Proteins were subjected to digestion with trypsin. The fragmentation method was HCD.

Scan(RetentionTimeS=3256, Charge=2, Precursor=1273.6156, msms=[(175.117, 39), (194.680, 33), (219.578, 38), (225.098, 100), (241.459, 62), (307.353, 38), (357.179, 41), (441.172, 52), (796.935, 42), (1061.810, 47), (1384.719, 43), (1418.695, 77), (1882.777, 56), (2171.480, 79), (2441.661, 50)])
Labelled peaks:
b(2): 225.098
y(13): 1418.695
b(4): 441.172
y(1): 175.117
Hits:
  SHTDMVTAIATPIDNSDMIVTASR | low
Observed mass: 2545.217 Da